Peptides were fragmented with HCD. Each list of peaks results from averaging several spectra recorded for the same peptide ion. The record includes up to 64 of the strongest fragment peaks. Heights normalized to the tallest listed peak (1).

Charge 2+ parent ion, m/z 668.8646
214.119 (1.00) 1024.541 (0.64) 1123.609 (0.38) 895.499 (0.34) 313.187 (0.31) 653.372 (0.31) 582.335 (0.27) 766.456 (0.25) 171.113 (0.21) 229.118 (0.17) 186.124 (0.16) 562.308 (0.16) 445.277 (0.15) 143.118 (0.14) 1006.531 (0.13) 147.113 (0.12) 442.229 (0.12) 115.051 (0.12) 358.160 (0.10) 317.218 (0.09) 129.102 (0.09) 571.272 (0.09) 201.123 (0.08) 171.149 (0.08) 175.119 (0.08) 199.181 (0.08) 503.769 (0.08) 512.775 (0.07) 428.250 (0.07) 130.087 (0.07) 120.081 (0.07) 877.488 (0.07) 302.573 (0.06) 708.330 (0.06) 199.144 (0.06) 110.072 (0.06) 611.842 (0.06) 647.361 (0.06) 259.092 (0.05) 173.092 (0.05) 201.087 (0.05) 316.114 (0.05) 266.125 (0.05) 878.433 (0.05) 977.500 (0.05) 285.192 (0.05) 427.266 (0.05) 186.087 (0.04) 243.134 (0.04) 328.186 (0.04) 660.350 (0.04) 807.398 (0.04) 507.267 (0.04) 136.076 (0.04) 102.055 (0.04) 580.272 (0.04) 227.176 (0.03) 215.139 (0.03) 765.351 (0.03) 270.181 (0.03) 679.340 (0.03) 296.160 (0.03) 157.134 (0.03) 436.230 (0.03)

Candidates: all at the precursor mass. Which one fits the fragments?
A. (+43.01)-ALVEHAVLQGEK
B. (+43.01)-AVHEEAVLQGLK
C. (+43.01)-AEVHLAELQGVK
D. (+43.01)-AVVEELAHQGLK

D, that is, (+43.01)-AVVEELAHQGLK.

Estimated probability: 99%
Peak assignments: 214.119 [b2] | 1024.541 [y9] | 1123.609 [y10] | 895.499 [y8] | 313.187 [b3] | 653.372 [y6] | 582.335 [y5] | 766.456 [y7] | 171.113 [internal GL] | 229.118 [internal VE] | 186.124 [a2] | 562.308 [y10(2+)] | 445.277 [y4] | 143.118 [internal GL-28] | 1006.531 [y9-18] | 147.113 [y1] | 442.229 [b4] | 115.051 [b1] | 358.160 [internal VEE] | 317.218 [y3] | 129.102 [y1-18] | 571.272 [b5] | 201.123 [internal VE-28] | 171.149 [internal VV-28] | 503.769 [y9-18(2+)] | 512.775 [y9(2+)] | 428.250 [y4-17] | 130.087 [y1-17] | 877.488 [y8-18] | 199.144 [internal VV] | 110.072 [imm. H] | 611.842 [y11(2+)] | 259.092 [internal EE] | 266.125 [internal HQ] | 285.192 [a3] | 427.266 [y4-18] | 186.087 [internal QG] | 243.134 [internal EL] | 328.186 [internal VVE] | 660.350 [parent-17(2+)] | 102.055 [imm. E] | 215.139 [internal EL-28] | 436.230 [internal HQGL]